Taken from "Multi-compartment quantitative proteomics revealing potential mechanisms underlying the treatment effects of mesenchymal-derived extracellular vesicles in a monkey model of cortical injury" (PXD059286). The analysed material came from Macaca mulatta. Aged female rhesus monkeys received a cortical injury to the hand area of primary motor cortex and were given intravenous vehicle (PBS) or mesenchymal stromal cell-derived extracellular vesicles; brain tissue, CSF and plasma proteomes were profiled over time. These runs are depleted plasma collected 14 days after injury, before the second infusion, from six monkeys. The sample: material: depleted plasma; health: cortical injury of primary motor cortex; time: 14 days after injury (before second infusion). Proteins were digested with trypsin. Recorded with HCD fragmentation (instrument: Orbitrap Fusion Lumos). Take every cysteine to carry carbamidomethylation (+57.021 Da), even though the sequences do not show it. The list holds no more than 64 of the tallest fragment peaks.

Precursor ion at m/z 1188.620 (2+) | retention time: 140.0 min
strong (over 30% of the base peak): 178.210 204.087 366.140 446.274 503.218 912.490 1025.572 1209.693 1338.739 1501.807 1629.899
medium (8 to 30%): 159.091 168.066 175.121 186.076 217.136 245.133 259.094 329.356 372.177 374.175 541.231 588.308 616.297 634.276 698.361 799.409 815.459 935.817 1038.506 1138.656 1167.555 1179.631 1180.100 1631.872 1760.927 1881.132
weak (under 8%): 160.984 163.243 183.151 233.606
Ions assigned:
175.121	y_1
446.274	y_4
698.361	y_6
799.409	y_7
912.490	y_8
1025.572	y_9
1138.656	y_10
1209.693	y_11
1338.739	y_12
1501.807	y_13
1629.899	y_14
815.459	y_14++
1760.927	y_15
245.133	b_2
374.175	b_3
503.218	b_4
616.297	b_5
1038.506	b_8
1167.555	b_9
217.136	a_2
588.308	a_5
1179.631	parent-H2O++
1180.100	parent-NH3++
259.094	int(EE)
372.177	int(LEE)
Proposed sequence: MLEEIMKYEALILTHDASIR
Confidence: almost certain
Modifications: none
Monoisotopic mass: 2375.2229 Da
Bond coverage: 15 of 19
Neutral mass: 2375.225 Da